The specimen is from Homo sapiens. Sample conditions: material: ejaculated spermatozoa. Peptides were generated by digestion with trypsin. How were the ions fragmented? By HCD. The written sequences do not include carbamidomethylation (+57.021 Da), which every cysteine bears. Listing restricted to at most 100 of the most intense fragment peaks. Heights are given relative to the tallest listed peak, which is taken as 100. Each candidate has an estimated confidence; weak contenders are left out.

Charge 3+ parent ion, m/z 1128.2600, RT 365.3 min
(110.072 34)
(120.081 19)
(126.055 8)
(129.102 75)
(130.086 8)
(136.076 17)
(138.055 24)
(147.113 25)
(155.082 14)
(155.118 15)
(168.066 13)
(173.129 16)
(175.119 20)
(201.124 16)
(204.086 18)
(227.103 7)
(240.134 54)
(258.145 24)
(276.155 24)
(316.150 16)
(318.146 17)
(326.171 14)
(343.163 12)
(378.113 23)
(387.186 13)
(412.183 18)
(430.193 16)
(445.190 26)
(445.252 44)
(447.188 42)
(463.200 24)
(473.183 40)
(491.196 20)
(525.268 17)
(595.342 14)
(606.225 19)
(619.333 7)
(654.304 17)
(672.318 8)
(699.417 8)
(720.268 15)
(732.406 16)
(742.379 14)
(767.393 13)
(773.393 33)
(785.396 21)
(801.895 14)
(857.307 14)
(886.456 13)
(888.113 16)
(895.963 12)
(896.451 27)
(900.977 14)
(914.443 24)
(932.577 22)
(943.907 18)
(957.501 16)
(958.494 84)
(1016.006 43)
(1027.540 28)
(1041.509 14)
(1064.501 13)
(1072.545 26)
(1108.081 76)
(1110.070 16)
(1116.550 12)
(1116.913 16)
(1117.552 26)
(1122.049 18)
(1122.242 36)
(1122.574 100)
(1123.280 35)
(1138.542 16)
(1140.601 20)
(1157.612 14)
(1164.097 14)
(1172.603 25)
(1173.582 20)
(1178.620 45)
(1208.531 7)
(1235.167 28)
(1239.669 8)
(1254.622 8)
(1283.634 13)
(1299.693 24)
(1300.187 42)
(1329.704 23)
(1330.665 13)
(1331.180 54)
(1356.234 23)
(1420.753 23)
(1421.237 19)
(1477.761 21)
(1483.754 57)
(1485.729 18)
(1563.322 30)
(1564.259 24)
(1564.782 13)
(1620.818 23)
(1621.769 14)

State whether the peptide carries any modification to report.
Yes (deamidation on N13).

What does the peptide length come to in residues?
29 residues.

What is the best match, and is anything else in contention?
{"EKGDLELEIIVLN(+0.98)DRVTDLVNQQQTLEEK": "99%"}

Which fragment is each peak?
y1 at 147.11, y2 at 276.16, y5 at 619.33, y9 at 1117.55, y11 at 1329.70, y13(2+) at 773.39, y15(2+) at 900.98, y16(2+) at 958.49, y17(2+) at 1016.01, y18(2+) at 1072.55, y20(2+) at 1178.62, y21(2+) at 1235.17, y22(2+) at 1299.69, y23(2+) at 1356.23, y24(2+) at 1420.75, y27(2+) at 1563.32, b2 at 258.15, b4 at 430.19, b6 at 672.32, b7 at 785.40, b8 at 914.44, b9 at 1027.54, b10 at 1140.60, b11 at 1239.67, y1-18 at 129.10, y1-17 at 130.09, y3-18 at 387.19, b2-18 at 240.13, b4-18 at 412.18, b5-18 at 525.27, b6-18 at 654.30, b7-18 at 767.39, b8-18 at 896.45, a8 at 886.46, p-18(3+) at 1122.24, p-17(3+) at 1122.57, VT-28 internal at 173.13, VT internal at 201.12, VTD internal at 316.15, y22(2+) 13C at 1300.19

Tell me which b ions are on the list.
b2, b4, b6, b7, b8, b9, b10 and b11.

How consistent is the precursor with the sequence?
m/z calculated: 1128.2578. Resulting error: +2.0 ppm.

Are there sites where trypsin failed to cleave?
It contains 2, located after K2 and R15.